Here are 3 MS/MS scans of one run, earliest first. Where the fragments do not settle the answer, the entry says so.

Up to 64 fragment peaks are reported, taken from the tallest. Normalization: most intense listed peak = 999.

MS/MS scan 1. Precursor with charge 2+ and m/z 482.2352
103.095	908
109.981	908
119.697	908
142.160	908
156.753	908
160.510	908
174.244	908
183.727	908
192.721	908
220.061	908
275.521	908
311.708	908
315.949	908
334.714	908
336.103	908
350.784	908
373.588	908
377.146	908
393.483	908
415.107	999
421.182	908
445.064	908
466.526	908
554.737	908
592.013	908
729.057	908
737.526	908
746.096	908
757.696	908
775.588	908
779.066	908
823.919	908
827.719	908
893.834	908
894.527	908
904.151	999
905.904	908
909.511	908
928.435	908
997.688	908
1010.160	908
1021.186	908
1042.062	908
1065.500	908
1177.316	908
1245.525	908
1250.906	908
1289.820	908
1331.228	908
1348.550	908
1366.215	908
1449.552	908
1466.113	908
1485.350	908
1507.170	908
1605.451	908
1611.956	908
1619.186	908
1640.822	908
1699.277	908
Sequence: no confident match

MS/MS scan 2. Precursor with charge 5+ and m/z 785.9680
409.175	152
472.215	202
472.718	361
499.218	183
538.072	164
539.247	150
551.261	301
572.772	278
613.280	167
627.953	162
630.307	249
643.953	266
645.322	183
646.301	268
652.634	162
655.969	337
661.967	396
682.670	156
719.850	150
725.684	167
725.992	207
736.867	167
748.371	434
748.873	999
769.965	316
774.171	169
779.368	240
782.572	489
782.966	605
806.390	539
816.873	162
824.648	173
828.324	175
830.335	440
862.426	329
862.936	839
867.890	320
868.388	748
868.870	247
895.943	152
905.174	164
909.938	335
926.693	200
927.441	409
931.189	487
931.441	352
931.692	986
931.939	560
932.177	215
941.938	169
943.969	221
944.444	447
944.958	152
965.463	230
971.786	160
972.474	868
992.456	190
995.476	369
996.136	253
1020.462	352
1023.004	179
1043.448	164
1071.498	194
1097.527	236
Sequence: GFSADHSQIAQTKDTM[Oxidation]FTGYLDPVQAKDYFAEAEK, 0.60
Matched peaks: b_9²⁺ 472.215; b_10-NH3²⁺ 499.218; b_12-H2O²⁺ 613.280; b_17³⁺ 627.953; y_13²⁺ 748.371; p-NH3⁵⁺ 782.572; b_8 830.335; y_15²⁺ 862.426; b_16²⁺ 867.890; y_16²⁺ 943.969; y_17²⁺ 972.474; b_19²⁺ 1020.462; y_18²⁺ 1023.004

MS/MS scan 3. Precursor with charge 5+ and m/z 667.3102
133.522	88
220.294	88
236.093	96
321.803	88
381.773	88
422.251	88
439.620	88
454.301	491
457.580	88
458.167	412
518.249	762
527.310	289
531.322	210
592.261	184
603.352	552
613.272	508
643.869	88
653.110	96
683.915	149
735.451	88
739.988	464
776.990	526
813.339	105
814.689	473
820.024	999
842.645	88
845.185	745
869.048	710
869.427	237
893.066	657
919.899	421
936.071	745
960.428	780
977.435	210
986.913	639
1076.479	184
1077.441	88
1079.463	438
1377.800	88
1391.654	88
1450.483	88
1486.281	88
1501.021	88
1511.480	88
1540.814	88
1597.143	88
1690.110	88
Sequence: unidentified

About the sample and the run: Sampled organism(s): Mycobacterium phage Bxb1. Highly purified mycobacteriophage Bxb1 particles were digested to identify the proteins associated with the phage particle. A single run of purified phage particles was analysed. The sample: material: purified phage particles; extract: SDS lysate, S-trap tryptic digest. The proteins underwent trypsin digestion. Measured on timsTOF Pro 2.